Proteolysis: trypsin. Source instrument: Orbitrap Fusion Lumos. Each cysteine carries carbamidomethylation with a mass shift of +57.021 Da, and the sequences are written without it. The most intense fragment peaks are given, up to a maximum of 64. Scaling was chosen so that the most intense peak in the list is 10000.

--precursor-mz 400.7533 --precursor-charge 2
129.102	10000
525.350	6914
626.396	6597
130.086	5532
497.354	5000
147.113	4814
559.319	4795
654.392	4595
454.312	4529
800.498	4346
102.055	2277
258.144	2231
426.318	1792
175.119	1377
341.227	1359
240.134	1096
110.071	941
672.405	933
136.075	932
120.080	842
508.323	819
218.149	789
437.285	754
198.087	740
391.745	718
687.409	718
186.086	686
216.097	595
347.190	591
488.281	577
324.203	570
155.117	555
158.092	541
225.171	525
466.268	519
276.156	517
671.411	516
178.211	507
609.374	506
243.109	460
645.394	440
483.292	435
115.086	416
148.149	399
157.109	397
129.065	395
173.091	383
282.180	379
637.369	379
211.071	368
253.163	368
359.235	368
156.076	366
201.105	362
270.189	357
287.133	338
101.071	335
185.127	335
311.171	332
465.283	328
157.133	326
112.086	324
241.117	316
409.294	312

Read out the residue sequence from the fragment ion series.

Precursor (2+) at m/z 400.7533: neutral mass 799.492 Da.

y series | from C-terminus | start H2O + H+ (19.018):
y1 147.113: +128.095 = K
y2 276.156: +129.043 = E
y3 347.190: +71.034 = A
How far from the last y ion to MH+? 453.31 = residues not identified by this step

b-ion ladder, read starting at the N-terminus, from a single proton (1.007):
b2 270.189: +269.182 = a mass that would fit L/I + R
b3 341.227: +71.038 = A
b4 454.312: +113.085 = L/I
b5 525.350: +71.038 = A
b6 654.392: +129.042 = E
From the final b ion to the whole peptide (MH+ minus water): 128.10 = K

The steps fix {269.182}ALAEK, where a mass stands for residues that they leave open. Each L may be isoleucine.

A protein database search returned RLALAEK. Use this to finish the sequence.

269.182 = RL (calculated 269.185)
Its calculated mass is 799.492 Da, and the precursor gives 799.492.

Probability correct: 0.95
Peak labels: 102.055 = imm E; 112.086 = imm R-NH3; 129.102 = y(1)-H2O; 130.086 = y(1)-NH3; 147.113 = y(1); 157.133 = internal-LA-CO; 185.127 = internal-LA; 253.163 = b(2)-NH3; 258.144 = y(2)-H2O; 270.189 = b(2); 276.156 = y(2); 324.203 = b(3)-NH3; 341.227 = b(3); 347.190 = y(3); 391.745 = prec-H2O^2; 426.318 = a(4); 437.285 = b(4)-NH3; 454.312 = b(4); 497.354 = a(5); 508.323 = b(5)-NH3; 525.350 = b(5); 626.396 = a(6); 637.369 = b(6)-NH3; 654.392 = b(6); 800.498 = prec